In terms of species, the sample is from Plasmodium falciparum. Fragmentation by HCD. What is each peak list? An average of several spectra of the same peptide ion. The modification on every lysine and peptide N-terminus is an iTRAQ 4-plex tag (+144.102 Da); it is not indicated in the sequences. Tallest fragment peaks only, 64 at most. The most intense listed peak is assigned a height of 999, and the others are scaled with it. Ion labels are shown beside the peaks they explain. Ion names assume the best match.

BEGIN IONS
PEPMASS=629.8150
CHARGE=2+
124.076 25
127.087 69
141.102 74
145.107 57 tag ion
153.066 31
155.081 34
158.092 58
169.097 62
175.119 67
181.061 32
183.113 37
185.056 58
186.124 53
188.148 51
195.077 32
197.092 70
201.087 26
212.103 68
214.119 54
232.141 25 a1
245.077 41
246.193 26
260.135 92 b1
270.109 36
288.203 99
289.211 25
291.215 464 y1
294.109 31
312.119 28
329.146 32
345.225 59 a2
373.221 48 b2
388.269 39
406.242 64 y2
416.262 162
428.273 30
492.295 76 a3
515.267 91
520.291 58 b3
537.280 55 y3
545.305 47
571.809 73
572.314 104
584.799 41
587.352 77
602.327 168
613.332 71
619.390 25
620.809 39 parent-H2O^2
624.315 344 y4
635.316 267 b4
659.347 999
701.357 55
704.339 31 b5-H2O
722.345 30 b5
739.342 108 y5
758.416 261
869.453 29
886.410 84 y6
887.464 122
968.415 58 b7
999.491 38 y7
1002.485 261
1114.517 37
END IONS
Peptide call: DLFDSMDK, firm
Modifications: only the fixed ones
Explained intensity: 34%
Order taken from the database: none